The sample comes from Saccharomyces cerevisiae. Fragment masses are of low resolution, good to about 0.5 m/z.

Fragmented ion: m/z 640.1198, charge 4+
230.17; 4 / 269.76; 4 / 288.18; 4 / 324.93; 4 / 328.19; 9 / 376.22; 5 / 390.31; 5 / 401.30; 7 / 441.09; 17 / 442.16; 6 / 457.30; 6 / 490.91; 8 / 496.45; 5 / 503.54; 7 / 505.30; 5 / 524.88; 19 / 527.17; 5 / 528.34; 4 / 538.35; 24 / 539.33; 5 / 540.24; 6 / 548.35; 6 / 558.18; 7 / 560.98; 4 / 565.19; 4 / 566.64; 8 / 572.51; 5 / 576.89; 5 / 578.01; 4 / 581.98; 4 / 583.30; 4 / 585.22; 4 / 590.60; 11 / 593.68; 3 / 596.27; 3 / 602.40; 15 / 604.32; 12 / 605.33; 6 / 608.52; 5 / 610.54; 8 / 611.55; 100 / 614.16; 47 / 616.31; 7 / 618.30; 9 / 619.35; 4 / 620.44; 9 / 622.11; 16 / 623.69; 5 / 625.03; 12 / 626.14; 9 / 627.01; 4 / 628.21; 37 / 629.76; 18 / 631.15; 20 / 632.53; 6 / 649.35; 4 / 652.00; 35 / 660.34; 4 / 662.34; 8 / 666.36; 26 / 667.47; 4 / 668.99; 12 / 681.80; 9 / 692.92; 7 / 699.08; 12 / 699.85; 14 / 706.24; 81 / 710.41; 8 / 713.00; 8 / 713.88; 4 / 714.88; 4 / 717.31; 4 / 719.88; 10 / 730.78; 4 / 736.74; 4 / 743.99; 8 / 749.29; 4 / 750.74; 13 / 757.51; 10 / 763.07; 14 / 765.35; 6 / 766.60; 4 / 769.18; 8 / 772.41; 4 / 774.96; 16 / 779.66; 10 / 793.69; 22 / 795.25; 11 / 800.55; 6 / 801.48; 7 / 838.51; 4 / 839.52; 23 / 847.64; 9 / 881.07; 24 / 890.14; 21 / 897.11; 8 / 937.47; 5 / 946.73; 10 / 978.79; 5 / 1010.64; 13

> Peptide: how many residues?
A total of 17 residues.

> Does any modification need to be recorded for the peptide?
Yes, namely a TMT 6/10/11-plex tag on the N-terminus, carbamidomethylation on C1 and a TMT 6/10/11-plex tag on K6.

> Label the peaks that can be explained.
y2 (288.18), y3 (401.30), y4 (538.35), y5 (666.36), y6 (779.66), y10++ (620.44), y11++ (668.99), y12++ (847.64), b3 (602.40), b4 (765.35), b6++ (611.55), b9++ (774.96), b10++ (839.52), b11++ (890.14), b12++ (946.73), b13++ (1010.64), b11-H2O++ (881.07), y4 13C (539.33), y5 13C (667.47)

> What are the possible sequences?
[+229.1629]-C[+57.0215]LVYVK[+229.1629]PTEETLQHLLR - very strong

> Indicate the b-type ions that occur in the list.
b3, b4, b6, b9, b10, b11, b12 and b13.